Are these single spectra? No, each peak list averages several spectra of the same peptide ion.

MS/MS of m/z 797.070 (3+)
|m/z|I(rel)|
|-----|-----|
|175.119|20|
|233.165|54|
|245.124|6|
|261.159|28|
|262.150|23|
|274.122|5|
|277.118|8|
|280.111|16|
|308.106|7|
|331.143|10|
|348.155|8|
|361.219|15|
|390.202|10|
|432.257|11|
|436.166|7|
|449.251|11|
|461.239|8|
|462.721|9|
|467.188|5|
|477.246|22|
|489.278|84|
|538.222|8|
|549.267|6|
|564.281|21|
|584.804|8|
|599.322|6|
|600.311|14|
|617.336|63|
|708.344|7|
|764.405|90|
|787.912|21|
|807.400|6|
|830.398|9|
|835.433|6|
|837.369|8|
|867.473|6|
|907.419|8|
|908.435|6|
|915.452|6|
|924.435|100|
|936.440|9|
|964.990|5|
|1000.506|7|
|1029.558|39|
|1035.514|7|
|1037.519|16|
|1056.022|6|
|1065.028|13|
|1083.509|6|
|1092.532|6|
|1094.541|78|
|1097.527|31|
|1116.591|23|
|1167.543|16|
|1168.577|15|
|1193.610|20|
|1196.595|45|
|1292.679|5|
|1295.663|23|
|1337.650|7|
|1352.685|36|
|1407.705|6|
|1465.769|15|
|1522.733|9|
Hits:
1. LFEAVGLHDDVVGLC[+57.0215]FQGAVSR - 99%
PTMs: carbamidomethylation on C15
Formula: C106H165N29O32S
Monoisotopic mass: 2388.1896 Da
Share of listed intensity explained: 73%
Species: Escherichia coli
Peak assignments: [(924.435, "y8"), (764.405, "y7"), (489.278, "y5"), (1094.541, "y10"), (233.165, "a2"), (1196.595, "b11"), (1352.685, "b13"), (1097.527, "b10"), (261.159, "b2"), (1295.663, "b12"), (262.150, "y2"), (1193.610, "y11"), (175.119, "y1"), (1037.519, "y9"), (280.111, "int C[+57.0215]F-CO"), (1465.769, "b14"), (361.219, "y3"), (600.311, "y6-NH3"), (1065.028, "y20(2+)"), (432.257, "y4"), (331.143, "int GLC[+57.0215]"), (390.202, "b3"), (1522.733, "y14"), (830.398, "y15(2+)"), (462.721, "y8(2+)"), (461.239, "b4"), (277.118, "int FE"), (348.155, "int FEA"), (1000.506, "y19(2+)"), (436.166, "int C[+57.0215]FQ"), (308.106, "int C[+57.0215]F"), (915.452, "y17(2+)"), (867.473, "b8"), (549.267, "b10(2+)"), (1056.022, "b20-NH3(2+)"), (1407.705, "y13"), (245.124, "y2-NH3"), (599.322, "b6-H2O"), (964.990, "y18(2+)"), (467.188, "int HDDV"), (274.122, "int LC[+57.0215]"), (1292.679, "y12")]

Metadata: The sample originates from Escherichia coli. Method used for fragmentation: HCD.